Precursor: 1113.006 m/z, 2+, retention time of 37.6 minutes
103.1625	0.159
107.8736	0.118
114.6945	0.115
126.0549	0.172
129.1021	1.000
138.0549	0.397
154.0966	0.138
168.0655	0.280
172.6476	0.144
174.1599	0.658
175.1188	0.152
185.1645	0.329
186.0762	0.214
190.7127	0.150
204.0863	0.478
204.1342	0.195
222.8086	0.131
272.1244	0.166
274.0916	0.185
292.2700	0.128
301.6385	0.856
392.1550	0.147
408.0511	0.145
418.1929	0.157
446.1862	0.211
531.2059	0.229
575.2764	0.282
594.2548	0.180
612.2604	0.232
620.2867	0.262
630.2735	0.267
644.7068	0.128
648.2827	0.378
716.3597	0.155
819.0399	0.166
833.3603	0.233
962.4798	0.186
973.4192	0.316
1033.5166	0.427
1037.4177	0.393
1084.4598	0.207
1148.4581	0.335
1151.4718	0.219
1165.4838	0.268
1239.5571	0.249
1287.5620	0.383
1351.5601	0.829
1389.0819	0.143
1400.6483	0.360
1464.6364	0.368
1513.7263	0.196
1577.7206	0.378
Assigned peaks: 129.1021 -> y1-18, 204.1342 -> y2, 272.1244 -> b3-18, 531.2059 -> b6-18, 575.2764 -> y5, 620.2867 -> a7, 630.2735 -> b7-18, 648.2827 -> b7, 833.3603 -> y7, 973.4192 -> y9-64, 1037.4177 -> y9, 1148.4581 -> y10-17, 1165.4838 -> y10, 1287.5620 -> y11-64, 1351.5601 -> y11, 1400.6483 -> y12-64, 1464.6364 -> y12, 1513.7263 -> y13-64, 1577.7206 -> y13
Likeliest peptide: TTSSDGVILWQGM(+15.99)EENEQGK, 90%
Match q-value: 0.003; Residues the ladder does not order: T1-V7, G12-M13, N16-Q18, G19-K20

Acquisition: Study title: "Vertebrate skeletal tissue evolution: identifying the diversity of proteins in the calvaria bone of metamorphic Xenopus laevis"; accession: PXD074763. Sample: Xenopus laevis. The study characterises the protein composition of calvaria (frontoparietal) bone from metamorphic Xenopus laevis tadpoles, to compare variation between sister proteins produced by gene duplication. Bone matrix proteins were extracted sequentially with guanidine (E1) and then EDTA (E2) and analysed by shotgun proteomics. Sample details: material: calvaria bone (frontoparietal); time: stage NF60 (metamorphic tadpole). Peptides were produced with trypsin as the protease. Instrument: Q Exactive HF-X (fragmentation by HCD).